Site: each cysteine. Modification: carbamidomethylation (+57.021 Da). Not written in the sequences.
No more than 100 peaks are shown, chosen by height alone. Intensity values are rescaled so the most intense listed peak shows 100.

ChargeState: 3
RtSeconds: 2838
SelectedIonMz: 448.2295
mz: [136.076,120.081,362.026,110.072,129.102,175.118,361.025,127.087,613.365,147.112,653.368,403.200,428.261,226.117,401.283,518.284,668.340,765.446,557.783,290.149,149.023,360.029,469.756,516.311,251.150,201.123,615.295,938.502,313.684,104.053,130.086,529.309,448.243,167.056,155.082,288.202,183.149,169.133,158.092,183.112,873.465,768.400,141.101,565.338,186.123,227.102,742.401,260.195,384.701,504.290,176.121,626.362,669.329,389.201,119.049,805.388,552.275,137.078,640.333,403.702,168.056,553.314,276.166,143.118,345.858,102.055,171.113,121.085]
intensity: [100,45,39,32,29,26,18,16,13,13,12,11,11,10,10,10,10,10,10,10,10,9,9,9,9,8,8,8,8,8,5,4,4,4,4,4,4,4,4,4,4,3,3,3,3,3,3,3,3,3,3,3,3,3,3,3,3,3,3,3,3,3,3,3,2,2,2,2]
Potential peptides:
1. SGYPGLDHDIIR [99%]
Modified residues: none
Molecular formula: C59H91N17O19
Error: -0.8 ppm
Bonds covered: 8 of 11
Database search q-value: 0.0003
Source protein: RNA-binding protein 15 (DPMN_004839, A0A9D4MTE4)
Observed mass: 1341.667 Da
Order taken from the database: S1-Y3, G5-L6
Ions assigned:
175.118  y1
288.202  y2
401.283  y3
516.311  y4
653.368  y5
768.400  y6
384.701  y6^2
938.502  y8
469.756  y8^2
518.284  y9^2
345.858  y9^3
158.092  y1-NH3
110.072  imm. H
136.076  imm. Y
137.078  imm. Y isotope
176.121  y1 isotope

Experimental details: The sample comes from Dreissena polymorpha. The peptides come from proteins digested with trypsin. These spectra were measured on Q Exactive HF.